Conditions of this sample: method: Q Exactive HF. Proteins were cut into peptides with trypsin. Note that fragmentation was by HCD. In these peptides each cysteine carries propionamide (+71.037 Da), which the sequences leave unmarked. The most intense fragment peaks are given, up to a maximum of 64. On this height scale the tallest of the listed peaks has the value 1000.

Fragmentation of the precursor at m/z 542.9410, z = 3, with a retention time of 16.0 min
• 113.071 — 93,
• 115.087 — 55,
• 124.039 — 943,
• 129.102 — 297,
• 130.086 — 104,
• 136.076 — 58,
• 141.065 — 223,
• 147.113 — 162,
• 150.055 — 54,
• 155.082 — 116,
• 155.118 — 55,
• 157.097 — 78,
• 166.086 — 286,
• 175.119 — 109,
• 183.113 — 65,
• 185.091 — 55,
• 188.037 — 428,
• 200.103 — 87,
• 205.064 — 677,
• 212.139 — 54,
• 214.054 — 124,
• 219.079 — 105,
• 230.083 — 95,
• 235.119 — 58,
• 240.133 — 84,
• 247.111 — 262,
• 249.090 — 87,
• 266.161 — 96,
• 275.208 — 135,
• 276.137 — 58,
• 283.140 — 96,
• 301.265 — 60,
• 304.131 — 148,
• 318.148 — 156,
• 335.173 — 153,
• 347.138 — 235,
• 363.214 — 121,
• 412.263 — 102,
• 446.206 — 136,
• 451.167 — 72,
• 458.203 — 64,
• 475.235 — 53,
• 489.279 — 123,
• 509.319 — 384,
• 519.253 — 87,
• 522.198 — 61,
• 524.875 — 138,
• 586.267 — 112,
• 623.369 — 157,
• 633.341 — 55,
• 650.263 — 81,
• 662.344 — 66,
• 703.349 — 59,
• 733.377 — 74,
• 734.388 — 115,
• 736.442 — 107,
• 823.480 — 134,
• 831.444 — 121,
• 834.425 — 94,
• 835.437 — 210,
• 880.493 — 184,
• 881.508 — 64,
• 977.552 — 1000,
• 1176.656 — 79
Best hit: GM[Oxidation]VM[Oxidation]AQPGSINPHKK
Conf.: 0.90
Alternative assignments: GM[Oxidation]VMSQPGSINPHKK (0.05)
PTMs: oxidation on M2 and oxidation on M4 | Formula: C68H115N21O21S2 | Theoretical neutral mass: 1625.8018 Da | Precursor error: -0.4 ppm | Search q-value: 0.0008 | From protein: Elongation factor Tu, chloroplastic (tufA, A0A891ZQZ2) | Protein positions: 299-313
Peaks accounted for (first sequence):
129.102	y1-H2O
130.086	y1-NH3
141.065	b2-CH4SO
147.113	y1
205.064	b2
240.133	b3-CH4SO
275.208	y2
276.137	a3
283.140	internal-QPG
304.131	b3
318.148	internal-VM[Oxidation]A
347.138	internal-M[Oxidation]AQ
363.214	internal-PHK
412.263	y3
446.206	internal-VM[Oxidation]AQ
451.167	b4
458.203	b5-CH4SO
489.279	y9++
509.319	y4
522.198	b5
586.267	b6-CH4SO
623.369	y5
650.263	b6
662.344	y12++
736.442	y6
823.480	y7
880.493	y8
977.552	y9
1176.656	y11